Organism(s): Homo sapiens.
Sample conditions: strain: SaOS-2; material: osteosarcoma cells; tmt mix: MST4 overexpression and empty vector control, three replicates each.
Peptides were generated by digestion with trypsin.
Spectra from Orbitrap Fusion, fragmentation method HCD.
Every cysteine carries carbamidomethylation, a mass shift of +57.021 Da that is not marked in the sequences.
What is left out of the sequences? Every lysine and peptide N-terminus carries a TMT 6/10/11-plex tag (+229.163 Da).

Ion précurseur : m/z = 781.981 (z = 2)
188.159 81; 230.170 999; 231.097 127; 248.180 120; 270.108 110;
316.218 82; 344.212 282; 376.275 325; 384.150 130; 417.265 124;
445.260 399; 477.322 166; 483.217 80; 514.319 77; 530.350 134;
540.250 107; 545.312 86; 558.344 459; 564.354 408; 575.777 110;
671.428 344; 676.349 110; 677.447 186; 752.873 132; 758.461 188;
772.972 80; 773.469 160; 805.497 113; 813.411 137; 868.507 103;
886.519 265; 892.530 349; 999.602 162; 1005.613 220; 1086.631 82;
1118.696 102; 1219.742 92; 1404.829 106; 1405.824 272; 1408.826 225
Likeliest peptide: NTLLSQISTK
Est. probability: 99%
Matched intensity: 72%
Protein match: Golgin subfamily B member 1 (GOLGB1, Q14789)
Position in protein: 1871-1880
Species: Homo sapiens
What each peak is: 230.17 (intact tag), 316.22 (a1), 344.21 (b1), 376.28 (y1), 417.27 (a2), 445.26 (b2), 477.32 (y2), 530.35 (a3), 558.34 (b3), 564.35 (y3), 671.43 (b4), 758.46 (b5), 772.97 (precursor-H2O++), 773.47 (precursor-NH3++), 805.50 (y5), 868.51 (b6-H2O), 886.52 (b6), 892.53 (y6), 999.60 (b7), 1005.61 (y7), 1086.63 (b8), 1118.70 (y8), 1219.74 (y9)